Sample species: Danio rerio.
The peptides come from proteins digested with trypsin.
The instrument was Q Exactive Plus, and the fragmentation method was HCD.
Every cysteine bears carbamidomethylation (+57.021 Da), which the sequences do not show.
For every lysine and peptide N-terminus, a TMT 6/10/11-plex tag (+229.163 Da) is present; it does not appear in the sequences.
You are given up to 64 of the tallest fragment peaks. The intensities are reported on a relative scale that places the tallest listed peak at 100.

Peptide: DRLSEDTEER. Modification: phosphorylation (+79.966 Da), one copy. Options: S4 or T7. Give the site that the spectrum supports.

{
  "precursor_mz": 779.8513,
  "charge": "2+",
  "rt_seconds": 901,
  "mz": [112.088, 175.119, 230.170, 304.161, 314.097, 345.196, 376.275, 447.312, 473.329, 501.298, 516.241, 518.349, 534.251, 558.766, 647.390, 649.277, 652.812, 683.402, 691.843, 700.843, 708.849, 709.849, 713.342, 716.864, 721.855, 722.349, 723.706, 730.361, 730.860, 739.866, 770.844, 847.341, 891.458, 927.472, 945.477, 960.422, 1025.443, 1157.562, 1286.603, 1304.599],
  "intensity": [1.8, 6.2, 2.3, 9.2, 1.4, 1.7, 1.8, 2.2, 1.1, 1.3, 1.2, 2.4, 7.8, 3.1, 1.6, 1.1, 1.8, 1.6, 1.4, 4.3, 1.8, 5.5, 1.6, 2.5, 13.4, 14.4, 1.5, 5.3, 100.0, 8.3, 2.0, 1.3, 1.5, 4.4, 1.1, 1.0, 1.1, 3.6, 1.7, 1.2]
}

The site of modification is S4; the peptide is DRLS(+79.97)EDTEER. y4 at 534.251, y5 at 649.277 and b6 at 1025.443 will fit S4 but will not fit T7.

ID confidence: almost certain
Fragment ions:
- 112.09: imm R-NH3
- 175.12: y1
- 230.17: whole tag
- 304.16: y2
- 345.20: b1
- 501.30: b2
- 516.24: y4-H2O
- 534.25: y4
- 558.77: y9-H3PO4++
- 649.28: y5
- 683.40: b4-H3PO4
- 730.86: precursor-H3PO4++
- 770.84: precursor-H2O++
- 847.34: y7-H3PO4
- 927.47: b6-H3PO4
- 960.42: y8-H3PO4
- 1025.44: b6
- 1157.56: b8-H3PO4
- 1286.60: b9-H3PO4